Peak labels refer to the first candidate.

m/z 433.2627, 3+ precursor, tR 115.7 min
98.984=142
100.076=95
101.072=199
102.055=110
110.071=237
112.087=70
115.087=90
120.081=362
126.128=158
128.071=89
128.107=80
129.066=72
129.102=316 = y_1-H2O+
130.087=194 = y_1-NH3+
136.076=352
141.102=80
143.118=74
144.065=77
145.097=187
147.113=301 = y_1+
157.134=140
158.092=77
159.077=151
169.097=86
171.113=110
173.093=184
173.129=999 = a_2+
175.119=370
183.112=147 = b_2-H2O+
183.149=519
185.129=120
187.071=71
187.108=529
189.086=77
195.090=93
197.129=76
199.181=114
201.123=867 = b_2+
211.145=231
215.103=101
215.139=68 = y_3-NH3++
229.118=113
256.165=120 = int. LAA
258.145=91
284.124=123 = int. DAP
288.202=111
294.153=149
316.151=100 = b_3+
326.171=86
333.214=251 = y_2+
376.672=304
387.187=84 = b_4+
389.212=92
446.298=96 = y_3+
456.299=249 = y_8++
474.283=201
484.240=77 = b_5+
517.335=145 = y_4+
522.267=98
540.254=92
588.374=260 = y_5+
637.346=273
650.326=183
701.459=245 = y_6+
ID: TVDAPILAAIK(+58.01)K
Confidence: fair, 75%
Also possible: something unlisted (speculative, 25%)

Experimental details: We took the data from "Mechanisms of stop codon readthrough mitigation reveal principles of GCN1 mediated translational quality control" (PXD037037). The study's record names Caenorhabditis elegans and Homo sapiens. Protease for the digest: trypsin. Note that the data were acquired on Q Exactive HF with HCD fragmentation.